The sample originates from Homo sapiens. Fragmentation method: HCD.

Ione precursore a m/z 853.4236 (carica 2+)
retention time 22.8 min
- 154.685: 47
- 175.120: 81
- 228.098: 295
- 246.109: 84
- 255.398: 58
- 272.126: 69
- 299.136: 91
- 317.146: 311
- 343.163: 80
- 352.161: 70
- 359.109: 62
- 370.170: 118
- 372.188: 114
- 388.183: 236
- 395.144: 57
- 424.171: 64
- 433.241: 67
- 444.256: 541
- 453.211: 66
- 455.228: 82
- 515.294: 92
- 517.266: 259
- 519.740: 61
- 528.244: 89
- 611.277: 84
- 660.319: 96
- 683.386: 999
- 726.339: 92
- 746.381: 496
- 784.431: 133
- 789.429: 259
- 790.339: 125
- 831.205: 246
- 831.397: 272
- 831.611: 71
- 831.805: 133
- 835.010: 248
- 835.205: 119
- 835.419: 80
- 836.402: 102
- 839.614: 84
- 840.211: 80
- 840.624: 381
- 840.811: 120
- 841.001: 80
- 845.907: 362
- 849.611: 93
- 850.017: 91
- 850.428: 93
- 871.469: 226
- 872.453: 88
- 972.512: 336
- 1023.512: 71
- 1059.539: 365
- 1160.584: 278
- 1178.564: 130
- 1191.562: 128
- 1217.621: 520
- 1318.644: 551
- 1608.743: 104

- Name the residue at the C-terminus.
  Arginine, R.

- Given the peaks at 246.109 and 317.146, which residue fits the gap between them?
  A gap of 71.037 fits alanine (A), residue mass 71.037.

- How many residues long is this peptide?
  Peptide length = 19 residues.

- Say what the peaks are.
  175.120 -> y1 +R, 444.256 -> y4 +PTA, 515.294 -> y5 +A, 683.386 -> y7 +PA, 784.431 -> y8 +T, 871.469 -> y9 +S, 972.512 -> y10 +T, 1059.539 -> y11 +S, 1160.584 -> y12 +T, 1217.621 -> y13 +G, 1318.644 -> y14 +T, 246.109 -> b3 +SSA, 317.146 -> b4 +A, 388.183 -> b5 +A, 1191.562 -> b14, 228.098 -> b3-H2O, 299.136 -> b4-H2O, 370.170 -> b5-H2O, 528.244 -> b7-H2O

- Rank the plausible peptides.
  SSAAATGTSTSTPAAPTAR
Est. probability: 99%
Close rivals: none found

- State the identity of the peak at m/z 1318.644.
  The annotation at m/z 1318.644 is y14, which stands for the last 14 residues (TGTSTSTPAAPTAR), charge 1+.

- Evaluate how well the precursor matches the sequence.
  The m/z calculates to 853.4212, so the error is +2.8 ppm.

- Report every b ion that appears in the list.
  b3, b4, b5 and b14.

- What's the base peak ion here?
  Peak m/z 683.386 -> y7: the last 7 residues (PAAPTAR), charge 1+.